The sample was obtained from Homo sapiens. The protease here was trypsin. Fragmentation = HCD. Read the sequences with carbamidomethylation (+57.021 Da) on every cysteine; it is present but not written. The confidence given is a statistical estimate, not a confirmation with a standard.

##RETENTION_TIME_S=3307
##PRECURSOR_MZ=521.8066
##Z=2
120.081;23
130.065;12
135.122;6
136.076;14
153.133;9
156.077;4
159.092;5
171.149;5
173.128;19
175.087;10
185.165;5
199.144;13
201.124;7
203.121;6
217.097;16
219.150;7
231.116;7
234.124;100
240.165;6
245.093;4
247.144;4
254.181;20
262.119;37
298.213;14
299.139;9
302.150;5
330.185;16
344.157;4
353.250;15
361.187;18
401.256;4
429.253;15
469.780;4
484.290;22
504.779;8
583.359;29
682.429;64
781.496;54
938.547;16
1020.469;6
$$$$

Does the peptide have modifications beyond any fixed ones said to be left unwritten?
Yes. To be listed: a heavy SILAC label on K9.

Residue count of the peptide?
Length: 9 residues.

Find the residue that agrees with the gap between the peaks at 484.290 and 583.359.
Gap of 99.069 observed, consistent with residue mass 99.068 for valine (V).

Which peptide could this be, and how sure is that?
1) NFVVVMVTK[+6.0201] [very strong]

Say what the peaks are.
153.133 y1+; 254.181 y2+; 353.250 y3+; 484.290 y4+; 583.359 y5+; 682.429 y6+; 781.496 y7+; 262.119 b2+; 361.187 b3+; 135.122 y1-H2O+; 245.093 b2-NH3+; 344.157 b3-NH3+; 234.124 a2+; 171.149 int(VV-CO); 173.128 int(VT-CO); 199.144 int(VV); 201.124 int(VT); 203.121 int(VM-CO); 219.150 int(FV-CO); 231.116 int(VM); 247.144 int(FV); 298.213 int(VVV); 330.185 int(VVM); 429.253 int(VVVM); 120.081 imm. F

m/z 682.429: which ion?
m/z 682.429 is identified as y6+, representing the last 6 residues (VVMVTK), charge 1+.